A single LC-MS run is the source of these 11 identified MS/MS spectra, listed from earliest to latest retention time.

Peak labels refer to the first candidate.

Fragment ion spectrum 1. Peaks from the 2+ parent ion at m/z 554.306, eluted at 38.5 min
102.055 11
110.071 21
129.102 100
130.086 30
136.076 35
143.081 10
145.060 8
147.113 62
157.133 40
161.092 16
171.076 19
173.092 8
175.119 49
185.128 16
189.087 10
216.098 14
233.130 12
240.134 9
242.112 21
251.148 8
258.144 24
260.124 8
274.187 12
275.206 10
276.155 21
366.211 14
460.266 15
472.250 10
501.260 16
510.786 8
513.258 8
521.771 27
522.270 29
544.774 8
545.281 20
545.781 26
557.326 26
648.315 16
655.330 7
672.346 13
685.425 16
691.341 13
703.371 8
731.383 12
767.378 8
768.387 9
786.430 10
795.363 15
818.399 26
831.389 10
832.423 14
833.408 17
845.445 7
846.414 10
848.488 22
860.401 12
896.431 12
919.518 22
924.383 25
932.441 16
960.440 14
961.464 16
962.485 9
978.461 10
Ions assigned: y1 +K 147.11, y2 +E 276.16, y5 +PAL 557.33, y6 +K 685.43, y7 +Y 848.49, y8 +A 919.52, y8++ 460.27, y9++ +T 510.79, b2 +ST 189.09, b3 +A 260.12, y1-H2O 129.10, y1-NH3 130.09, y2-H2O 258.14, b2-H2O 171.08, b3-H2O 242.11, b9-H2O++ 472.25, a2 161.09, immonium E 102.06, immonium Y 136.08
Assignment: STAYKPALEK
Reliability: 99%
Formula: C50H82N12O16
Calculated monoisotopic mass: 1106.5972 Da
Cleavages seen: 7 of 9
Neutral mass: 1106.597 Da
Residues whose order the peaks leave open: P6-L8

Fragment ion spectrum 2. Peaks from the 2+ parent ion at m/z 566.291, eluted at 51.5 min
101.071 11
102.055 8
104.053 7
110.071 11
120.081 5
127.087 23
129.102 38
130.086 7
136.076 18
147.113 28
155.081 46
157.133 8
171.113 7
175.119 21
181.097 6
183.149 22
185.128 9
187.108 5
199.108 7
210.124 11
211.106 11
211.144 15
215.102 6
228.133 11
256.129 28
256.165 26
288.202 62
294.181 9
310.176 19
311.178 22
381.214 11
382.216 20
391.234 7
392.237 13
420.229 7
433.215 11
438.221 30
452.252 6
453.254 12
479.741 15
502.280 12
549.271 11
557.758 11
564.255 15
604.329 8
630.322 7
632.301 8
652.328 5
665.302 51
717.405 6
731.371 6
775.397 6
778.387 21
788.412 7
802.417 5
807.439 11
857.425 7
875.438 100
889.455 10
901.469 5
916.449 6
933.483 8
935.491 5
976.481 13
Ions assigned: y1 +R 175.12, y4 +SGN 433.22, y5 +M 564.26, y6 +T 665.30, y7 +I 778.39, y8 +P 875.44, y8++ 438.22, y9 +T 976.48, b2 +GP 155.08, b3 +T 256.13, y8-H2O 857.43, y9-H2O++ 479.74, a2 127.09, a3 228.13, internal PT-CO 171.11, internal PT-H2O 181.10, internal PI-CO 183.15, internal PT 199.11, internal PI 211.14, immonium M 104.05
Assignment: GPTPITMSGNR via the M+1 peak
Reliability: 99%
Formula: C46H79N15O16S
Calculated monoisotopic mass: 1129.5550 Da
Cleavages seen: 7 of 10
Protein match: Replication partitioning protein (repAp9, Q1M8W1)
Residues: 71-81
Species: Rhizobium johnstonii
Neutral mass: 1130.567 Da (M+1 peak)
Residues whose order the peaks leave open: G1-P2, S8-N10

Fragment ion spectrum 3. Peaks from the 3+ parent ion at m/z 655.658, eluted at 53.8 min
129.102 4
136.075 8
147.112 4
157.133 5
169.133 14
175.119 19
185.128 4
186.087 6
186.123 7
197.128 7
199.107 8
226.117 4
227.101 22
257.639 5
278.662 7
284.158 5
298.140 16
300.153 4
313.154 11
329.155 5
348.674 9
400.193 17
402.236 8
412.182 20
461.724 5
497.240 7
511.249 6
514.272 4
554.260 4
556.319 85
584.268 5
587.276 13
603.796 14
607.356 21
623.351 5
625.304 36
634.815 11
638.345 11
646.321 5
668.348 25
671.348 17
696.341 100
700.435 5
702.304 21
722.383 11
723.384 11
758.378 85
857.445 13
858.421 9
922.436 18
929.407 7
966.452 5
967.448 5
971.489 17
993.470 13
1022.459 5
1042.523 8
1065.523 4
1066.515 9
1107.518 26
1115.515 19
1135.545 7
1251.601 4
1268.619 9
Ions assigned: y1 +R 175.12, y5 556.32, y5++ 278.66, y6 +D 671.35, y7 +S 758.38, y8 +V 857.45, y9 +N 971.49, y10 +A 1042.52, y12 +PE 1268.62, y12++ 634.82, b3 +RGD 329.16, b4 +A 400.19, b6 +PQ 625.30, b6++ 313.15, b7 +A 696.34, b7++ 348.67, b9 +PE 922.44, b9++ 461.72, b10 +A 993.47, b11 +N 1107.52, b11++ 554.26, b12++ +V 603.80, y12-NH3 1251.60, a7 668.35, internal PV-CO 169.13, internal AN 186.09, internal PV 197.13, internal PE-CO 199.11, internal PQ 226.12, internal PE 227.10, internal APE 298.14, internal DAPQ 412.18, internal PEANV 511.25
Assignment: RGDAPQAPEANVSDPVNAR via the M+1 peak
Reliability: 99%
Formula: C80H130N28O30
Calculated monoisotopic mass: 1962.9508 Da
Cleavages seen: 11 of 18
Neutral mass: 1963.952 Da (M+1 peak)
Residues whose order the peaks leave open: R1-D3, P5-Q6, P8-E9, P15-A18

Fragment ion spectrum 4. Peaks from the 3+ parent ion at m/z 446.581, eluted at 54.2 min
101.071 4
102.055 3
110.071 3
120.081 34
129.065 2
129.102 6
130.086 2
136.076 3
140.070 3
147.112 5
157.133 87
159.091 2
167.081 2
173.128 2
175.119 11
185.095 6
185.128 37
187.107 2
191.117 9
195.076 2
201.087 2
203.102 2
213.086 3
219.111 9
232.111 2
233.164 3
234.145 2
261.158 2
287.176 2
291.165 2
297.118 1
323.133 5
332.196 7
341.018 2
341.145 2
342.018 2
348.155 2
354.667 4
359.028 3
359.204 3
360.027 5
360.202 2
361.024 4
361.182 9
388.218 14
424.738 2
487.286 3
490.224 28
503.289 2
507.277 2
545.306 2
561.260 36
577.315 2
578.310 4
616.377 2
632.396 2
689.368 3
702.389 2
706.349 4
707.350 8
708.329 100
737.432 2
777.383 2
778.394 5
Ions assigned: y1 +K 147.11, y2 +S 234.15, y3 +G 291.17, y4 +P 388.22, y5 +V 487.29, y7 +HL 737.43, y1-H2O 129.10, y1-NH3 130.09, y8-NH3++ 424.74, y10-NH3++ 545.31, b2-H2O 213.09, b3-H2O 341.15, a1 102.06, a2 203.10, immonium Q 101.07, immonium H 110.07
Assignment: ETQIQHLVPGSK via the M+1 peak
Reliability: 90%
Formula: C58H97N17O19
Calculated monoisotopic mass: 1335.7147 Da
Cleavages seen: 6 of 11
Neutral mass: 1336.721 Da (M+1 peak)
Residues whose order the peaks leave open: E1-Q5, H6-L7

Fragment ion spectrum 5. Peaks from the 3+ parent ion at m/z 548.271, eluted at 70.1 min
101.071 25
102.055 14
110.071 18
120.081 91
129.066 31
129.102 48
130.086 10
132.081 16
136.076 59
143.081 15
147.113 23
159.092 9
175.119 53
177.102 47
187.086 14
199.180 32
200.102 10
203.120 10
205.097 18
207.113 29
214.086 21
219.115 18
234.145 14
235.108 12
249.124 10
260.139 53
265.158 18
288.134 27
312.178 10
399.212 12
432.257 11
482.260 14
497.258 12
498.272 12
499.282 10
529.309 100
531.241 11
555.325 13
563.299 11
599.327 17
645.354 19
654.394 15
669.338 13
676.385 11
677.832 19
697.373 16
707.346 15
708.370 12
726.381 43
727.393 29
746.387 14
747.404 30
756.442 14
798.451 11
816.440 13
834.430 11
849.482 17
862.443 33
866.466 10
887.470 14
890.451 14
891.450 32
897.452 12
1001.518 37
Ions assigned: y1 +K 147.11, y2 +S 234.15, y4 +TF 482.26, y6 +PF 726.38, y11++ 677.83, b2 +TW 288.13, y1-H2O 129.10, y1-NH3 130.09, y6-H2O 708.37, a2 260.14, immonium Q 101.07, immonium E 102.06, immonium F 120.08, immonium W 159.09
Assignment: TWEQDKQPFTFSK via the M+1 peak
Reliability: 85%
Other candidates: other (15%)
Formula: C76H108N18O23
Calculated monoisotopic mass: 1640.7835 Da
Cleavages seen: 5 of 12
Neutral mass: 1641.791 Da (M+1 peak)
Residues whose order the peaks leave open: T1-W2, E3-Q7, P8-F9, T10-F11

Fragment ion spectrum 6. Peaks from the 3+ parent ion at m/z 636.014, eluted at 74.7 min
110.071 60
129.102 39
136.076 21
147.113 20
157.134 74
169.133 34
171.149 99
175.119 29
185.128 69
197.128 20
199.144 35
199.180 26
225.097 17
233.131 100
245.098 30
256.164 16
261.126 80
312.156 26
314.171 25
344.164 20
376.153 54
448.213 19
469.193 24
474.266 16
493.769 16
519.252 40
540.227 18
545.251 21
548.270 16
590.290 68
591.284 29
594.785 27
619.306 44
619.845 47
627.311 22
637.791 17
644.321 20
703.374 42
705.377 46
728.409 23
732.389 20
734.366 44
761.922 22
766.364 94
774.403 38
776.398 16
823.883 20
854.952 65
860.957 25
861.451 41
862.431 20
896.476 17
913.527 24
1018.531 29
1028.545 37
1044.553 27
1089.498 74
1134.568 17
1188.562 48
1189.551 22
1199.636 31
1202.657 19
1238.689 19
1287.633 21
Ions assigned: y1 +R 175.12, y4 +SEG 448.21, y5 +A 519.25, y6 +A 590.29, y7 +I 703.37, y8 +A 774.40, y12 1199.64, y17++ 860.96, y18++ +A 896.48, b2 +LA 185.13, b3 +A 256.16, b10 1018.53, b12 +IA 1202.66, a2 157.13, internal AIE 314.17, immonium H 110.07, y17++ isotope 861.45
Assignment: LAAAIEHPSQIAIAASEGR via the M+1 peak
Reliability: 99%
Formula: C82H137N25O27
Calculated monoisotopic mass: 1904.0116 Da
Cleavages seen: 11 of 18
Neutral mass: 1905.020 Da (M+1 peak)
Residues whose order the peaks leave open: A4-H7, P8-Q10, S16-G18

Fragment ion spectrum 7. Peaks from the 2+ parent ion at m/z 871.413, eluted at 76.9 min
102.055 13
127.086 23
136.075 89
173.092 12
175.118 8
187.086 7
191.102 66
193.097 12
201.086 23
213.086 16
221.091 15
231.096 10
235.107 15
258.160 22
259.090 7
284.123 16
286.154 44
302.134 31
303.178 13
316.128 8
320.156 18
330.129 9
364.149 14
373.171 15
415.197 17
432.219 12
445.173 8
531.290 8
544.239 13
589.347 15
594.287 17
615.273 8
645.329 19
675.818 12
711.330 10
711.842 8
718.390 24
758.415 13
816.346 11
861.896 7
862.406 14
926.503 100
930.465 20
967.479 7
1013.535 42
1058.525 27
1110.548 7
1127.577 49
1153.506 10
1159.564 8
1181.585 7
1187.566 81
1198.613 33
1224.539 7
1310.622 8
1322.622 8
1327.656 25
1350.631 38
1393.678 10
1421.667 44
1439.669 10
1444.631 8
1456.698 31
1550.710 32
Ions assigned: y2 +TA 191.10, b2 +GY 221.09, b3 +V 320.16, b5 +LR 589.35, b6 +E 718.39, b8 +PD 930.47, b10 +GA 1058.53, b11 +E 1187.57, b11++ 594.29, b12 +Y 1350.63, b12++ 675.82, b13 +A 1421.67, b13++ 711.33, b14 +E 1550.71, y2-H2O 173.09, y3-H2O 302.13, y4-H2O 373.17, a2 193.10, a13 1393.68, precursor-H2O++ 861.90, internal AE 201.09, internal PD 213.09, internal ET 231.10, internal YA 235.11, internal AEY 364.15, immonium E 102.06, immonium Y 136.08, precursor-H2O++ isotope 862.41
Assignment: GYVLREPDGAEYAETA via the M+1 peak
Reliability: 99%
Formula: C76H113N19O28
Calculated monoisotopic mass: 1739.8002 Da
Cleavages seen: 10 of 15
Protein match: Cell cycle response regulator CtrA (RL3758, Q1MCT2)
Residues: 218-233
Species: Rhizobium johnstonii
Neutral mass: 1740.811 Da (M+1 peak)
Residues whose order the peaks leave open: G1-Y2, L4-R5, P7-D8, G9-A10, T15-A16

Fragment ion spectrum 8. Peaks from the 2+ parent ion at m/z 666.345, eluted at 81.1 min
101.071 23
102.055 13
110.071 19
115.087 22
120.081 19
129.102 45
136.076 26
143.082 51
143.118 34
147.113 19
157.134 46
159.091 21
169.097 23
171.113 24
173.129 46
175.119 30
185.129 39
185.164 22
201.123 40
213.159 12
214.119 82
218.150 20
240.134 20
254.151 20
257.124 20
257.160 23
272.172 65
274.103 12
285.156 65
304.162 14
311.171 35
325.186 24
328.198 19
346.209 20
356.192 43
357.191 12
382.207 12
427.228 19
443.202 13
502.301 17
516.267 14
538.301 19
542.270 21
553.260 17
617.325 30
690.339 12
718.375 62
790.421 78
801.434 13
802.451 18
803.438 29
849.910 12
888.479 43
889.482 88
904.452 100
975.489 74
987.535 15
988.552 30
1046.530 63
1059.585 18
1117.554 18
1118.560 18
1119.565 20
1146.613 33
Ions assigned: y1 +R 175.12, y2 +E 304.16, y5 +ALE 617.33, y6 +T 718.38, y7 +W 904.45, y8 +A 975.49, y9 +A 1046.53, y10 +A 1117.55, b2 +AA 143.08, b3 +A 214.12, b4 +A 285.16, b5 +A 356.19, b6 +A 427.23, a2 115.09, a4 257.16, a5 328.20, immonium E 102.06, immonium W 159.09, y10 isotope 1118.56, y10 2nd isotope 1119.57
Assignment: AAAAAAWTALEER via the M+1 peak
Reliability: 99%
Formula: C58H91N17O19
Calculated monoisotopic mass: 1329.6677 Da
Cleavages seen: 9 of 12
Neutral mass: 1330.675 Da (M+1 peak)
Residues whose order the peaks leave open: A9-E11

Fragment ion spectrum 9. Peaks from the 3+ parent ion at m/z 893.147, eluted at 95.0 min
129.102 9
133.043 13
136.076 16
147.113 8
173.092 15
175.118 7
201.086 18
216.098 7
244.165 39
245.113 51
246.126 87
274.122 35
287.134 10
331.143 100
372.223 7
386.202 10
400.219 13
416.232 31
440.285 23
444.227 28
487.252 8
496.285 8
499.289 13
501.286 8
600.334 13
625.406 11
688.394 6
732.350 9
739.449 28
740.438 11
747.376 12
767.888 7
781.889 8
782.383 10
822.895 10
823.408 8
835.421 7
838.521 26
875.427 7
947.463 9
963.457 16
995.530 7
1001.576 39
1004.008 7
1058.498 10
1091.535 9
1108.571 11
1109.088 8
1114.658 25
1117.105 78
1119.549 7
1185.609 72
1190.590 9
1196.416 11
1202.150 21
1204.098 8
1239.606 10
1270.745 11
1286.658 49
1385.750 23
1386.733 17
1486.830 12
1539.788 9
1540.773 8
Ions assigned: y1 +K 147.11, y2 +P 244.17, y4 +PV 440.29, y6 +GK 625.41, y7 +N 739.45, y8 +V 838.52, y9 +Y 1001.58, y9++ 501.29, y10 +L 1114.66, y12 +GV 1270.75, y14 +TD 1486.83, y21++ 1117.11, y23++ +GL 1202.15, b2 +C(+57.02)I 274.12, b3 +G 331.14, b4 +L 444.23, b9 963.46, b10 +Q 1091.54, b11 +V 1190.59, b14++ +TDG 732.35, b15++ +V 781.89, y1-H2O 129.10, y21-NH3++ 1108.57, a1 133.04, a2 246.13, a4 416.23, immonium Y 136.08
Assignment: C(+57.02)IGLPGDHIQVTDGVLYVNGKPVPK via the M+1 peak
Reliability: 99%
Formula: C120H194N32O35S
Calculated monoisotopic mass: 2675.4105 Da
Cleavages seen: 16 of 24
Neutral mass: 2676.419 Da (M+1 peak)
Residues whose order the peaks leave open: C1-I2, P5-I9, T12-D13, G20-K21, P22-V23

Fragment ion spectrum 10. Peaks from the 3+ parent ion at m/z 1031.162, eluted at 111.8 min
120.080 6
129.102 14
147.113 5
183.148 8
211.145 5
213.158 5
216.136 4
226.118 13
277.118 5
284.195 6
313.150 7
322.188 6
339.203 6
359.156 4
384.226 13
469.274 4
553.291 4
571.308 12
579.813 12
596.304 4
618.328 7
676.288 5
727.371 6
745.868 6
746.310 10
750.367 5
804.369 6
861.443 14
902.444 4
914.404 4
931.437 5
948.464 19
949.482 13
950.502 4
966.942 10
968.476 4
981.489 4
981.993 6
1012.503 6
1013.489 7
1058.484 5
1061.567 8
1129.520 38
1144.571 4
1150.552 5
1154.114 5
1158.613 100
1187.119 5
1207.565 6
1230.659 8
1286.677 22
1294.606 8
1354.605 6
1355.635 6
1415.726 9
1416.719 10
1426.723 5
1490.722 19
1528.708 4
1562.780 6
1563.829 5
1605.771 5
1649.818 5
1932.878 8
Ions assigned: y1 +K 147.11, y5 618.33, y8 +GSV 861.44, y10 +LS 1061.57, y11 +P 1158.61, y11++ 579.81, y13 +GA 1286.68, y14 +E 1415.73, y15 +F 1562.78, y16 +S 1649.82, y19++ +PQS 981.49, b2 +KS 216.14, b4 +PA 384.23, b6 +PD 596.30, b10 1058.48, b11 +A 1129.52, b15 1528.71, b19 1932.88, b19++ 966.94, y1-H2O 129.10, y11-NH3++ 571.31, internal PL-CO 183.15, internal PL 211.15, internal PQ 226.12, internal FE 277.12, internal PQS 313.15, internal GAPL 339.20, immonium F 120.08, y19++ isotope 981.99, y14 isotope 1416.72
Assignment: KSPAPDGFEEAPQSSFEGAPLSGSVADWVK via the M+1 peak
Reliability: 99%
Formula: C138H204N34O47
Calculated monoisotopic mass: 3089.4618 Da
Cleavages seen: 14 of 29
Protein match: UvrABC system protein B (uvrB, A0ABD7PSI1)
Residues: 7-36
Species: Rhizobium leguminosarum
Neutral mass: 3090.464 Da (M+1 peak)
Residues whose order the peaks leave open: K1-S2, P3-A4, P5-D6, G7-E10, P12-S14, G18-A19, L21-S22, G23-V25, A26-V29

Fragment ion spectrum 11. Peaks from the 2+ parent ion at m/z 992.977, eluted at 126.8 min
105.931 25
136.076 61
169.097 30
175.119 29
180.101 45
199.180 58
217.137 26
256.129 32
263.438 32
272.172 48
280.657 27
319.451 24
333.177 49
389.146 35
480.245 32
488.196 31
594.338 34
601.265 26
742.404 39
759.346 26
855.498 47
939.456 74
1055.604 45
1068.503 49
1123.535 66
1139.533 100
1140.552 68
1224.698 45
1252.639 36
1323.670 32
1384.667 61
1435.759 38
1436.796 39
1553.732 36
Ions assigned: y3 +GEK 333.18, y4 +F 480.25, y9 939.46, y10 +E 1068.50, y11 +A 1139.53, y12 +I 1252.64, y13 +A 1323.67, y15 +DD 1553.73, a2 217.14
Assignment: LMSVDDAIAEGAM(+15.99)ALFGEK via the M+1 peak
Reliability: 90%
Formula: C85H138N20O30S2
Calculated monoisotopic mass: 1982.9329 Da
Cleavages seen: 8 of 18
Neutral mass: 1983.939 Da (M+1 peak)
Residues whose order the peaks leave open: L1-V4, G11-L15, G17-K19

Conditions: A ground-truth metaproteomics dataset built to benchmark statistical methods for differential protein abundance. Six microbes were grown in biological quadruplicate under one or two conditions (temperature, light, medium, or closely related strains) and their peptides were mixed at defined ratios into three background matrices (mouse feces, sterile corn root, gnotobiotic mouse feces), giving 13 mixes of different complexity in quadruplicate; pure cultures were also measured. FASP (pure cultures, matrix 1) or S-Trap (matrices 2, 3) lysis and tryptic digestion, C18 desalting; peptides mixed at defined ratios; 1 µg on 75 cm C18 nanoLC, 140 min gradient, Orbitrap Exploris 480 DDA top15. The proteins were cleaved with trypsin. Precursors were fragmented using HCD; instrument: Orbitrap Exploris 480.